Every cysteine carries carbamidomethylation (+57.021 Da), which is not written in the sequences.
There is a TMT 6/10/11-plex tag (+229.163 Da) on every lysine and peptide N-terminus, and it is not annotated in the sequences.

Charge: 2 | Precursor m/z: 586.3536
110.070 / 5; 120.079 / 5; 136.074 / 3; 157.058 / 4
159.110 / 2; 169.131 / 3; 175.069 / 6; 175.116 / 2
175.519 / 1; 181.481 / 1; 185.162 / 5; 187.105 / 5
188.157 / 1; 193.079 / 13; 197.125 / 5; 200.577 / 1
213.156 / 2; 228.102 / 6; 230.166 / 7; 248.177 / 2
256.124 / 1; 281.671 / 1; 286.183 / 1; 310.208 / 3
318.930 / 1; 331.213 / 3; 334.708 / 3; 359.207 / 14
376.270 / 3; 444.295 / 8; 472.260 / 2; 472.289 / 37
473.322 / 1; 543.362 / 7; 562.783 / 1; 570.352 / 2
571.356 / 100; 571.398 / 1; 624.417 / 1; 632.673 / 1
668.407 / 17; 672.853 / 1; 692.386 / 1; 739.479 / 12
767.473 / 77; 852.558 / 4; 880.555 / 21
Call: EIVPVLVSS
Confidence: 99%
Molecular formula: C51[13C]4H95N10[15N]O16; Calculated mass: 1170.7063 Da; Precursor mass error: -11.6 ppm; Share of listed intensity explained: 87%; Backbone bonds with an ion: 7 of 8; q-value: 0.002; Precursor neutral mass: 1170.693 Da
Peak assignments: [(159.110, "VS-28 internal"), (169.131, "VP-28 internal"), (175.069, "y_2-18"), (185.162, "IV-28 internal"), (187.105, "VS internal"), (193.079, "y_2"), (197.125, "VP internal"), (213.156, "IV internal"), (230.166, "cleaved tag"), (310.208, "IVP internal"), (331.213, "a_1"), (359.207, "b_1"), (444.295, "a_2"), (472.289, "b_2"), (543.362, "a_3"), (571.356, "b_3"), (668.407, "b_4"), (739.479, "a_5"), (767.473, "b_5"), (852.558, "a_6"), (880.555, "b_6")]

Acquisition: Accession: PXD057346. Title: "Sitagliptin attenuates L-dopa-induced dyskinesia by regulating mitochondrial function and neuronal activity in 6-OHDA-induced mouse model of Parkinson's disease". The sample was prepared from Mus musculus. Conditions of this sample: run type: fraction series; material: striatum; mixed conditions: vehicle + L-dopa and sitagliptin + L-dopa; fraction: fraction 07. Enzyme used for proteolysis: trypsin. Spectra from Orbitrap Exploris 240, fragmentation method HCD.